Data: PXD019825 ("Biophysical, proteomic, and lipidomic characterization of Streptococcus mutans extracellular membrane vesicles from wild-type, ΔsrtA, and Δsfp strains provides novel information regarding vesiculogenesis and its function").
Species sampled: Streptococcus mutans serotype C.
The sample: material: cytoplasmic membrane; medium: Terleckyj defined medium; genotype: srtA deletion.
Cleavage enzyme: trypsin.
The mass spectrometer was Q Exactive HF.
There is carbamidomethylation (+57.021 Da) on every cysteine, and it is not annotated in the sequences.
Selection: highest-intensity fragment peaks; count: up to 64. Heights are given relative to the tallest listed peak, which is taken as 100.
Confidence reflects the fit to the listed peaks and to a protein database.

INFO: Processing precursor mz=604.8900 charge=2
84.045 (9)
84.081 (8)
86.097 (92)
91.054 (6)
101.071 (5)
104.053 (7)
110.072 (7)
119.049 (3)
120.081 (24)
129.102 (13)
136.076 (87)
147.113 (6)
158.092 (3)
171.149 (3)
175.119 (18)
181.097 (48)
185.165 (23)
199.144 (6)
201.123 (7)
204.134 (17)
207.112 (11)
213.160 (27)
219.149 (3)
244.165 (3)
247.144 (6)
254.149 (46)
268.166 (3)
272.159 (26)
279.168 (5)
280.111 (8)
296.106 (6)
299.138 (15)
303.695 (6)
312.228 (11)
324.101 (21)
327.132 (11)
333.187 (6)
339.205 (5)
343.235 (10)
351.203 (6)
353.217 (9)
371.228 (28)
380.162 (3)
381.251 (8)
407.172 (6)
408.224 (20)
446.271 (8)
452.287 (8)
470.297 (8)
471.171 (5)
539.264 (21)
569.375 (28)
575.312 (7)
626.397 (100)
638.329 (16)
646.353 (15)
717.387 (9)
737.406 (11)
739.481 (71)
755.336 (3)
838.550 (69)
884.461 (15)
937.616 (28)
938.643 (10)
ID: ASIVVLGPILAR, 99%
Molecular formula: C56H101N15O14 | Monoisotopic mass: 1207.7652 Da | Matched intensity: 56% | Protein: UDP-N-acetylglucosamine 1-carboxyvinyltransferase 1 (murA1, Q8DT57) | Precursor neutral mass: 1207.765 Da | Residues whose order the peaks leave open: A1-I3, P8-A11
What each peak is:
175.119	y1
569.375	y5
626.397	y6
739.481	y7
838.550	y8
937.616	y9
272.159	b3
371.228	b4
470.297	b5
158.092	y1-NH3
254.149	b3-H2O
353.217	b4-H2O
452.287	b5-H2O
244.165	a3
343.235	a4
171.149	VV-CO internal
185.165	IV-CO internal
199.144	VV internal
201.123	SI internal
213.160	IV internal
268.166	LGP internal
312.228	IVV internal
381.251	LGPI internal
86.097	immonium L/I